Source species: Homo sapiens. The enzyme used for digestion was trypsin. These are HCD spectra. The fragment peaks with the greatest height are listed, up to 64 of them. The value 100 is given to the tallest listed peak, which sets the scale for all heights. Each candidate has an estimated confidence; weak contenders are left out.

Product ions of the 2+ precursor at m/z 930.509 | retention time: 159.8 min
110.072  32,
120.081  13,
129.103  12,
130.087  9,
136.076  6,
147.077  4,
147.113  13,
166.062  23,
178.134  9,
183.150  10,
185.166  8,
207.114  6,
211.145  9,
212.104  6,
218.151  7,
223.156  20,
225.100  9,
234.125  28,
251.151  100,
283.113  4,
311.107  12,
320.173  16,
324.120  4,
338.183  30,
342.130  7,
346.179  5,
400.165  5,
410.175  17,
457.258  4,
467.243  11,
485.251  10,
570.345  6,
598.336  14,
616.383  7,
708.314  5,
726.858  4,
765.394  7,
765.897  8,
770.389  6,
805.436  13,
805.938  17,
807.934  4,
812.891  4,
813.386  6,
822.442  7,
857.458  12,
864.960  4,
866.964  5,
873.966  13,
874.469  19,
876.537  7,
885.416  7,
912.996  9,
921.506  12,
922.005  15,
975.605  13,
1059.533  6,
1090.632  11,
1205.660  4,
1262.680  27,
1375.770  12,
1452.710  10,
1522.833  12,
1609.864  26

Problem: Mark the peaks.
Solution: 251.15 b2, 110.07 immonium H, 338.18 b3, 1262.68 y11, 1609.86 y14, 223.16 a2, 874.47 y15++ isotope, 805.94 y14++ isotope, 320.17 b3-H2O, 922.01 prec-H2O++ isotope, 598.34 b5, 120.08 immonium F, 147.11 y1, 805.44 y14++, 975.61 y8, 873.97 y15++, 1522.83 y13, 921.51 prec-H2O++, 129.10 y1-H2O, 1375.77 y12, 857.46 b15++, 1090.63 y9, 467.24 b4-H2O, 485.25 b4, 225.10 internal HS, 130.09 y1-NH3, 765.90 b13++ isotope, 218.15 y2, 616.38 y5, 876.54 y7, 885.42 b8, 765.39 b13++, 770.39 b7, 570.35 a5, 1205.66 y10, 457.26 a4, 864.96 y15-H2O++

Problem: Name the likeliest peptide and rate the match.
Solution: LHSFLGDDVFLRELAK (prob. 0.99)

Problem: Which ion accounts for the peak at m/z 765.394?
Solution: That's b13++ at m/z 765.394, in other words the first 13 residues (LHSFLGDDVFLRE), charge 2+.

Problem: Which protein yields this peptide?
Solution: Glycogen phosphorylase, liver form (PYGL, P06737), residues 522 to 537.